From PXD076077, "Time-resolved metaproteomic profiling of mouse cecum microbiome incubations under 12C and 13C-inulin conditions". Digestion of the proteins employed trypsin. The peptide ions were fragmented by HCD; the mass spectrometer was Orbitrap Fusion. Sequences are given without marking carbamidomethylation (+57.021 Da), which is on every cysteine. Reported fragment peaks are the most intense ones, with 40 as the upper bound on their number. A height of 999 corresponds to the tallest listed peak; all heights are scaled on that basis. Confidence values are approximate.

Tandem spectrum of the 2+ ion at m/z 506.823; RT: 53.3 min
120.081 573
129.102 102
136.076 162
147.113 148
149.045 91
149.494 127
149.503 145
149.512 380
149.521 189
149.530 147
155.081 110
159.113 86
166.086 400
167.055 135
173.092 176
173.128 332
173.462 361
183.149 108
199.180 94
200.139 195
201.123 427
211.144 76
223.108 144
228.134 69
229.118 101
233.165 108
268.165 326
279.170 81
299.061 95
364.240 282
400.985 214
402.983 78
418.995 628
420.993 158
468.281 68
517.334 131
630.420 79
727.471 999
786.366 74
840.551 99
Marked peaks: {"y1": 147.113, "y5": 517.334, "y6": 630.420, "y7": 727.471, "y7++": 364.240, "y8": 840.551, "b2": 173.092, "y1-H2O": 129.102, "b2-H2O": 155.081, "b3-H2O": 268.165, "internal PILSG": 468.281}
Best candidate: ATIPILSGIK - 0.99
Calculated monoisotopic mass: 1011.6328 Da
Matched intensity: 30%
Cleavages seen: 5 of 9
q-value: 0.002
Stretches of unproven order: A1-T2, L6-I9